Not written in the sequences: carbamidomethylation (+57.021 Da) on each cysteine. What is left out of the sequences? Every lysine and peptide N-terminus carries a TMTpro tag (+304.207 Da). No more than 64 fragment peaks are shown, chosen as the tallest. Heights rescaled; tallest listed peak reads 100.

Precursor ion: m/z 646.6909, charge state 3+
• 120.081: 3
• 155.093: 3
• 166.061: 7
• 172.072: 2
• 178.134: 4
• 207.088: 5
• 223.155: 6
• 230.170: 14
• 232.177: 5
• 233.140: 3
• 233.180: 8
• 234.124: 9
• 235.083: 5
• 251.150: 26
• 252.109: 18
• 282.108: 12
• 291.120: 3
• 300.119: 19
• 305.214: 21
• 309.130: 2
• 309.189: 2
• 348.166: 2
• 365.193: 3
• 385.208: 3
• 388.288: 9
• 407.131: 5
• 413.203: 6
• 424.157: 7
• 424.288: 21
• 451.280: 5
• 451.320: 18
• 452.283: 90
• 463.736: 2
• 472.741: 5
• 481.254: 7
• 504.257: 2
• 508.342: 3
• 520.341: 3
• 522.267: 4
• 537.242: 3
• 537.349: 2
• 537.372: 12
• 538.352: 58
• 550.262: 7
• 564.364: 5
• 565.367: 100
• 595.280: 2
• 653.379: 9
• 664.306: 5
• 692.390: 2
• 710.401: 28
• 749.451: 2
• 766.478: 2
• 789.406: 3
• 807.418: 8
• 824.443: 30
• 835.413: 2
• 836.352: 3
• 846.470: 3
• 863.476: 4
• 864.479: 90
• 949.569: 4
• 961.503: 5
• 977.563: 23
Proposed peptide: FLPSDLHNGDSK
Confidence: near certain
Mods: only the fixed ones
Elemental formula: C74[13C]14H138N18[15N]4O26
Mass error: +0.3 ppm
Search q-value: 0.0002
Protein match: Sulfotransferase 4A1 (Sult4a1, P63047)
Organism: Rattus norvegicus
Order not shown by the fragments: P3-S4
Explained peaks:
- b2, 565.367
- b1, 452.283
- b5, 864.479
- y2, 538.352
- y5, 824.443
- y4, 710.401
- internal-LH, 251.150
- b6, 977.563
- a1, 424.288
- whole tag, 305.214
- internal-PSD, 300.119
- internal-HN, 252.109
- y1, 451.320
- internal-PSD-H2O, 282.108
- a2, 537.372
- y3, 653.379
- y5-NH3, 807.418
- internal-HNGD, 424.157
- internal-PSDLH, 550.262
- y6^2+, 481.254
- internal-LH-CO, 223.155
- internal-LPSD, 413.203
- y6-NH3^2+, 472.741
- internal-PSDLHN, 664.306
- y6, 961.503
- a6, 949.569
- y2-H2O, 520.341
- internal-LHN, 365.193
- b5-H2O, 846.470
- imm F, 120.081
- b4, 749.451
- y4-H2O, 692.390
- internal-NG, 172.072
- internal-HNG, 309.130

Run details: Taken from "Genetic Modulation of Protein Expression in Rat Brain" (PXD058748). This sample is of Rattus norvegicus origin. Conditions of this sample: material: whole brain. Digestion: trypsin. Precursors were fragmented using HCD; instrument: Orbitrap Fusion.